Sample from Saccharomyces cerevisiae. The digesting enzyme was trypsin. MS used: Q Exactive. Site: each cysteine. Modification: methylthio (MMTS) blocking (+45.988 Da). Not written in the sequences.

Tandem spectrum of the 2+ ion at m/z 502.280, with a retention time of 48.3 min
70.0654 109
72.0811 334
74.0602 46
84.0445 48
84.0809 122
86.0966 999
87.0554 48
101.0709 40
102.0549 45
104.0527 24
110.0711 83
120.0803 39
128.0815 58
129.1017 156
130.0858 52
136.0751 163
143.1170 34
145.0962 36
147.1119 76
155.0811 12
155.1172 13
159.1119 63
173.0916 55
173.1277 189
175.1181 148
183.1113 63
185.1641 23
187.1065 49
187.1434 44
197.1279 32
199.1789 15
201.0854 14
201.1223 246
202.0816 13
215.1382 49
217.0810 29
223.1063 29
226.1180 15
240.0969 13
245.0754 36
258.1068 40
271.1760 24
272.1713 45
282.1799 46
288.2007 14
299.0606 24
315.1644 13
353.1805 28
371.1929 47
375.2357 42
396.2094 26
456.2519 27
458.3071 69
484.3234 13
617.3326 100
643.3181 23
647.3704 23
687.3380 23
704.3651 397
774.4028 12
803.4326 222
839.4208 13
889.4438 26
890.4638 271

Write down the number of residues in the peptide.
9 residues long.

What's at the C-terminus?
R = arginine.

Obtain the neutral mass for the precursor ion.
From (m/z − 1.00728) × 2 we get 1002.545 Da.

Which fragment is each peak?
imm(V) at 72.0811, imm(Q-NH3) at 84.0445, imm(L/I) at 86.0966, imm(N) at 87.0554, imm(Q) at 101.0709, internal SV-CO at 159.1119, a(2) at 173.1277, y(1) at 175.1181, b(2)-H2O at 183.1113, internal SV at 187.1065, b(2) at 201.1223, internal SN at 202.0816, y(2)-NH3 at 271.1760, b(3)-H2O at 282.1799, y(2) at 288.2007, y(3) at 375.2357, y(5) at 617.3326, y(6)-NH3 at 687.3380, y(6) at 704.3651, y(7) at 803.4326, y(8) at 890.4638

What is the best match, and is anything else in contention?
ISVSNQSIR
Probability: 99%

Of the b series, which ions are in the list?
b2.

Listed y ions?
y1, y2, y3, y5, y6, y7 and y8.

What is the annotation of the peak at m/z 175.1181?
The ion y(1) gives the peak at m/z 175.1181; it corresponds to the last residue (R), charge 1+.